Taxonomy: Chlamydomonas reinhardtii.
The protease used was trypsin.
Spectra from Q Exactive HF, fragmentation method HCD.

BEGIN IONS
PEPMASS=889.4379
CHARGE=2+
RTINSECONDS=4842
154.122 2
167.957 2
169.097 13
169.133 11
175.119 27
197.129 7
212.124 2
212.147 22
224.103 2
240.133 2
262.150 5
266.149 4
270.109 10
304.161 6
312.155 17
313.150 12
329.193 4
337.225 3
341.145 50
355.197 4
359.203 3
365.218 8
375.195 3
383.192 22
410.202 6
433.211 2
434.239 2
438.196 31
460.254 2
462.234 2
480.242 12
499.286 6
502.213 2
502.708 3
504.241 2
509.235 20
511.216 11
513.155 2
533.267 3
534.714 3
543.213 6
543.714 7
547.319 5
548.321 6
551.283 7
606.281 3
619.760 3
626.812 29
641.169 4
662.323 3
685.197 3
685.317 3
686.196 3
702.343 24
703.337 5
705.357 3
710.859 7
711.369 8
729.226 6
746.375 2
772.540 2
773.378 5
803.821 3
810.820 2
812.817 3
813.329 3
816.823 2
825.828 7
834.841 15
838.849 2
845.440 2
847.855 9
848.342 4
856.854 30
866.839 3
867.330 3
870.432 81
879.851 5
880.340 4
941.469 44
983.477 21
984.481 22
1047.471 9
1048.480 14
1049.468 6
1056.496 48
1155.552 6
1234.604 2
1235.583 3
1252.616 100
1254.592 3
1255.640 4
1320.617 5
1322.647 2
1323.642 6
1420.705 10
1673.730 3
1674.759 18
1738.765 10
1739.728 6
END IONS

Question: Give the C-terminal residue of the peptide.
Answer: Arginine, i.e. R.

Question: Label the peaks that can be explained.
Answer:
- y1, 175.119
- y2, 304.161
- y4, 504.241
- y6, 702.343
- y7, 773.378
- y8, 870.432
- y9, 941.469
- y10, 1056.496
- y12, 1252.616
- y12(2+), 626.812
- y13, 1323.642
- y14, 1420.705
- y14(2+), 710.859
- y15(2+), 746.375
- y6-NH3, 685.317
- y9-H2O(2+), 462.234
- y12-H2O, 1234.604
- y12-NH3, 1235.583
- b3-NH3, 270.109
- b4-NH3, 341.145
- b5-NH3, 438.196
- b6-NH3, 509.235
- b8-NH3, 705.357
- internal AP, 169.097
- internal PV-CO, 169.133
- internal PV, 197.129
- internal AAP, 240.133
- internal PAP, 266.149
- internal PVD, 312.155
- internal PAPV, 365.218
- internal APVD, 383.192
- internal PAPVD, 480.242
- internal PAPVDA, 551.283

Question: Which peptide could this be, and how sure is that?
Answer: QSAAPAPVDAPAPTAEER (99%)

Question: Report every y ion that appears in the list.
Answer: y1, y2, y4, y6, y7, y8, y9, y10, y12, y13, y14 and y15.